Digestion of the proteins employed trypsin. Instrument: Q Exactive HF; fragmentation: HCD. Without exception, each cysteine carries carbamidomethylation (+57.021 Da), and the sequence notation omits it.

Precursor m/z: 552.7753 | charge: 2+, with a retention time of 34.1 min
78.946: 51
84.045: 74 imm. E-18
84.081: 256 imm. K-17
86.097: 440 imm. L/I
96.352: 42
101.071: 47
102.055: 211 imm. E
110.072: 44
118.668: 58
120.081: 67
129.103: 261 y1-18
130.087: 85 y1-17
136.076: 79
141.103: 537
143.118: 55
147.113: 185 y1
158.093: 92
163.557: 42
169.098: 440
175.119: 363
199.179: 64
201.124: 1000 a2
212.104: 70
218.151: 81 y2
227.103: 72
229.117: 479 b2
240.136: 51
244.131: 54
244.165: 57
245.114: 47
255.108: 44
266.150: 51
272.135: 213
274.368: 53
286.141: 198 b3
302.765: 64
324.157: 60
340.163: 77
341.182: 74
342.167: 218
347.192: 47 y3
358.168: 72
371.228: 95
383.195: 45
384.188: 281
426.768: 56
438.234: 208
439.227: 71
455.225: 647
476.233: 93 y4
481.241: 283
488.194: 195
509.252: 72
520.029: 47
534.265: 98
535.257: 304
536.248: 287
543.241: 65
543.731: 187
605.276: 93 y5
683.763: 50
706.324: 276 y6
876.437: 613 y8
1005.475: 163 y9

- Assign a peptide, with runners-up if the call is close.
    VEGLTEEEAK, confident, 99%

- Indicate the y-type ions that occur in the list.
  y1, y2, y3, y4, y5, y6, y8 and y9.

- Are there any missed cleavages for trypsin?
  No site was missed.

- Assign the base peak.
  m/z 201.124 represents a2, namely the first 2 residues (VE), charge 1+, minus CO.

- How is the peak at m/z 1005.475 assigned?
  The peak at m/z 1005.475 is y9: the last 9 residues (EGLTEEEAK), charge 1+.